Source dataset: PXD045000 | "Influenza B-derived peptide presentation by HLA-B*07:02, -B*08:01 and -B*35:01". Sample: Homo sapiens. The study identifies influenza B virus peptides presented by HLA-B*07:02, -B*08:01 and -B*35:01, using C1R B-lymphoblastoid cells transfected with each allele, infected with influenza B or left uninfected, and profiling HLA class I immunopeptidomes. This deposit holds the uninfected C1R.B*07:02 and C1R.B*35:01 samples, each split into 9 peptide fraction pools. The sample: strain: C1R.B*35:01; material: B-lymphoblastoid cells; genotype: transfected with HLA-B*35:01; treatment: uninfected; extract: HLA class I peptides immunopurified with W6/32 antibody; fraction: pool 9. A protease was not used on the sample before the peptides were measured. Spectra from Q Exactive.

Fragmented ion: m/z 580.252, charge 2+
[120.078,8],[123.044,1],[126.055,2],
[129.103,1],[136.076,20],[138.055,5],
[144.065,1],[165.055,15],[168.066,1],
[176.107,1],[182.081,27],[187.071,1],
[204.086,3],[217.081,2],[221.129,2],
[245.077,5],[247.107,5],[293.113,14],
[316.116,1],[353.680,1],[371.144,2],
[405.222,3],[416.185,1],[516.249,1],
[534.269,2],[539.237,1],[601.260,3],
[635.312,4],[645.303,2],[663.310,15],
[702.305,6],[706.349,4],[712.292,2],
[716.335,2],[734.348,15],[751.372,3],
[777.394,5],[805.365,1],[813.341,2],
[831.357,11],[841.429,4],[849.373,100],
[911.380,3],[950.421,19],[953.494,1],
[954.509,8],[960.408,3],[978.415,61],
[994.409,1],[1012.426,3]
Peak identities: 182.081 (y1 +Y), 911.380 (y7), 1012.426 (y8 +T), 405.222 (b3 +FTR), 534.269 (b4 +E), 663.310 (b5 +E), 734.348 (b6 +A), 849.373 (b7 +D), 978.415 (b8 +E), 293.113 (y2-H2O), 994.409 (y8-H2O), 645.303 (b5-H2O), 716.335 (b6-H2O), 831.357 (b7-H2O), 416.185 (b7-H2O++), 960.408 (b8-H2O), 221.129 (a2), 635.312 (a5), 706.349 (a6), 950.421 (a8), 187.071 (int(AD)), 217.081 (int(DE-CO)), 245.077 (int(DE)), 316.116 (int(EAD)), 136.076 (immonium Y)
Ranking:
  FTREEADEY (very strong)
Chemical formula: C50H70N12O20 | Bonds covered: 8 of 8 | Protein's organism: Homo sapiens